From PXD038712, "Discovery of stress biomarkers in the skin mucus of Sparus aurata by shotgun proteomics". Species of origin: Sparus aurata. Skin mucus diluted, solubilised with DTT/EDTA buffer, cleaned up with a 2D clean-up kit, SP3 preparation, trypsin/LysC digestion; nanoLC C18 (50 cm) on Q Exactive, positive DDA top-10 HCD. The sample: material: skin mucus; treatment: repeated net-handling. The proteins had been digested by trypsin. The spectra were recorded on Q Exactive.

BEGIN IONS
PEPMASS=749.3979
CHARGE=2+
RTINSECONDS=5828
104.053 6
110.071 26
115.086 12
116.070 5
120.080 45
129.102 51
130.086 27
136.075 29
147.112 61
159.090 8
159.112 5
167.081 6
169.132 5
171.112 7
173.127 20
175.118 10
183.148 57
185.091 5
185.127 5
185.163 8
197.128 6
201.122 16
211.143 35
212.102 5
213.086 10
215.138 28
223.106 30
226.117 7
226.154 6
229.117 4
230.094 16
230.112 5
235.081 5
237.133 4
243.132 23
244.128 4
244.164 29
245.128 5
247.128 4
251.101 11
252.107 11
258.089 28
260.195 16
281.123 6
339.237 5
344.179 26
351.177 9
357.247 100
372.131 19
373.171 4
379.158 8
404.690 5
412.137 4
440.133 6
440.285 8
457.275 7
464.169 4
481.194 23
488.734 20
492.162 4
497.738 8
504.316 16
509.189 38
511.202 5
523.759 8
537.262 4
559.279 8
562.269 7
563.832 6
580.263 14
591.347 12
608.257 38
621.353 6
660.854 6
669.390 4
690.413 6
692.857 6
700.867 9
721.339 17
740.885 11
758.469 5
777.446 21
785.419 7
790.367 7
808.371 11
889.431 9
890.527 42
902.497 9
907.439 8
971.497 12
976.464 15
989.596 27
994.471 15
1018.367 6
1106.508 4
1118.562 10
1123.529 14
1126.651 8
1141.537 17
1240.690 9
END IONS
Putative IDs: {"PC[+57.0215]NHVLSVSFPIK": "firm"}
Modified residues: carbamidomethylation on C2
Mass error: +0.2 ppm
Intensity explained: 69%
Fragment annotation:
H immonium 110.071
F immonium 120.080
y1-H2O 129.102
y1-NH3 130.086
y1 147.112
int. LS-CO 173.127
int. PI-CO 183.148
int. LS 201.122
int. PI 211.143
a2 230.094
int. HV 237.133
int. FP 245.128
int. NH 252.107
b2 258.089
y2 260.195
y3-H2O 339.237
int. NHV 351.177
y3 357.247
b3 372.131
b7++ 404.690
int. C[+57.0215]NH 412.137
a4 481.194
b9-H2O++ 488.734
b4-NH3 492.162
b9++ 497.738
y4 504.316
b4 509.189
int. C[+57.0215]NHV 511.202
b10-H2O++ 562.269
y10++ 563.832
a5 580.263
y5 591.347
b5 608.257
y6 690.413
y12++ 700.867
b6 721.339
prec-NH3++ 740.885
y7 777.446
b7-H2O 790.367
b7 808.371
b8-H2O 889.431
y8 890.527
b8 907.439
b9-H2O 976.464
y9 989.596
b9 994.471
b10-H2O 1123.529
y10 1126.651
b10 1141.537
y11 1240.690